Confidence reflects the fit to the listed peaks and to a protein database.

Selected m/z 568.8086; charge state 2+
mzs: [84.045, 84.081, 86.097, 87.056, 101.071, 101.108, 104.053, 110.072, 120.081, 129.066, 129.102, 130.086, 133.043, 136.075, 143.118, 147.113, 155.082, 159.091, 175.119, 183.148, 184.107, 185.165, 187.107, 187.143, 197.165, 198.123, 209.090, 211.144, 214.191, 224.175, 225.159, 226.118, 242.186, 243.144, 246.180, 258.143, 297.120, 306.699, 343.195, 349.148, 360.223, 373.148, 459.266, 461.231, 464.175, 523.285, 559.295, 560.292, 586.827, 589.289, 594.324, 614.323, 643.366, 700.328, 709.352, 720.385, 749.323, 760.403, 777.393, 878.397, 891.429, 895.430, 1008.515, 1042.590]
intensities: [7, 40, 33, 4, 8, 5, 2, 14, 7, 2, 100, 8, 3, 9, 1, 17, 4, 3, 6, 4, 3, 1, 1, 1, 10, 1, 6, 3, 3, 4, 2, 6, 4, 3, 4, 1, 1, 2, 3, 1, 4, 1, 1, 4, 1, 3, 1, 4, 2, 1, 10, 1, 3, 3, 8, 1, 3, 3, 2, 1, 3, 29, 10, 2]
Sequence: KIWDAYNVK
Estimated probability: 0.99
Calculated mass: 1135.6026 Da
Share of listed intensity explained: 72%
Backbone bonds with an ion: 8 of 8
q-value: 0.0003
Neutral mass: 1135.603 Da
Peaks accounted for: 84.08 immonium K-NH3; 86.10 immonium L/I; 87.06 immonium N; 101.11 a1; 129.10 y1-H2O; 130.09 y1-NH3; 136.08 immonium Y; 147.11 y1; 159.09 immonium W; 214.19 a2; 224.18 b2-H2O; 225.16 b2-NH3; 242.19 b2; 246.18 y2; 343.20 y3-NH3; 349.15 internal AYN; 360.22 y3; 373.15 internal WDA; 464.18 internal DAYN; 523.29 y4; 560.29 precursor-NH3^2; 594.32 y5; 614.32 b5; 709.35 y6; 777.39 b6; 878.40 y7-NH3; 891.43 b7; 895.43 y7; 1008.52 y8

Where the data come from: Proteolytic enzyme: trypsin. The experiment used Q Exactive HF as its mass spectrometer.